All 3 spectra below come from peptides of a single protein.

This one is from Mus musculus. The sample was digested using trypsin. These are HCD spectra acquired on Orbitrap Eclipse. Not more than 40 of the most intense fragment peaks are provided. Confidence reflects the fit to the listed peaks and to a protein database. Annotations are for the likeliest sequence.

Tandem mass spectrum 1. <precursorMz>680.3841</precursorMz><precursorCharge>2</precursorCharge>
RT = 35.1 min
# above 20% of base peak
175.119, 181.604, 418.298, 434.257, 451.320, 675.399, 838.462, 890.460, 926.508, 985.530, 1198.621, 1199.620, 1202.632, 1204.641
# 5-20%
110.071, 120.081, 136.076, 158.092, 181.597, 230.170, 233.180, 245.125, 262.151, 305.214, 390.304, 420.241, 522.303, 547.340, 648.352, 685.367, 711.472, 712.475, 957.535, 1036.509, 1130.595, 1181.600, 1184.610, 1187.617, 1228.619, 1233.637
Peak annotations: 120.081 (immonium F), 136.076 (immonium Y), 158.092 (y1-NH3), 175.119 (y1), 245.125 (y2-NH3), 262.151 (y2), 305.214 (intact tag), 434.257 (b1), 522.303 (y4), 547.340 (b2), 675.399 (b3), 685.367 (y5), 838.462 (b4), 926.508 (y7), 957.535 (a5), 985.530 (b5)
Peptide matches:
1) (+304.21)-ELQYFISR (confidence 0.99)

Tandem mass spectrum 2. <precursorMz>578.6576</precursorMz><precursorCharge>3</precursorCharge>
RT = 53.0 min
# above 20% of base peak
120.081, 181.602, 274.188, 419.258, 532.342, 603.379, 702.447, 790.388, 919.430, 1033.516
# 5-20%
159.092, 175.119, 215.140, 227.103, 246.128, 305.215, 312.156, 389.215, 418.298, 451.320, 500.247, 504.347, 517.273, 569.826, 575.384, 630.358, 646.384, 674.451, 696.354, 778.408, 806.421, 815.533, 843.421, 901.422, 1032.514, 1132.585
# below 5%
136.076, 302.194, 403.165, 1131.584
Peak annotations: 175.119 (y1), 274.188 (y2), 305.215 (intact tag), 389.215 (y3), 403.165 (internal LEC(+57.02)), 419.258 (b1), 500.247 (y4-NH3), 504.347 (a2), 517.273 (y4), 532.342 (b2), 575.384 (a3), 603.379 (b3), 630.358 (y5), 674.451 (a4), 702.447 (b4), 790.388 (y6), 815.533 (b5), 901.422 (y7-H2O), 919.430 (y7), 1032.514 (y8), 1033.516 (y8 13C), 1131.584 (y9)
Peptide matches:
1) (+304.21)-NLAVLEC(+57.02)LQDVR (confidence 0.99)

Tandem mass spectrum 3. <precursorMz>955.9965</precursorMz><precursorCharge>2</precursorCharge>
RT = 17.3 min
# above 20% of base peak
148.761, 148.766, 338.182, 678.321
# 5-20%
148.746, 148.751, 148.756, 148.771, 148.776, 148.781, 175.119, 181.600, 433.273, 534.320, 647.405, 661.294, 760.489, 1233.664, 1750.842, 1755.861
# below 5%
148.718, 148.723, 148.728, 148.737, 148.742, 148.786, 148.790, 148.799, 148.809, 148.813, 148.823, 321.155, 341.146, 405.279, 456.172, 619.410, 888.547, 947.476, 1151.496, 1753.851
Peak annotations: 175.119 (y1), 321.155 (y2-NH3), 338.182 (y2), 341.146 (internal DPGA), 405.279 (a1), 433.273 (b1), 534.320 (b2), 619.410 (a3), 647.405 (b3), 661.294 (y6-NH3), 678.321 (y6), 760.489 (b4), 888.547 (b5), 947.476 (p-NH3++), 1151.496 (y10), 1233.664 (b8)
Peptide matches:
1) (+304.21)-QTLIQETDPGADYR (confidence 0.99)

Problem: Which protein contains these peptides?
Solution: Golgi apparatus protein 1 (Glg1, Q61543).

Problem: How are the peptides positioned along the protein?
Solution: NLAVLECLQDVR (130-141), QTLIQETDPGADYR (481-494), ELQYFISR (544-551).

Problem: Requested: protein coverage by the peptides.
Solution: 34 of 1175 residues, which is 3%.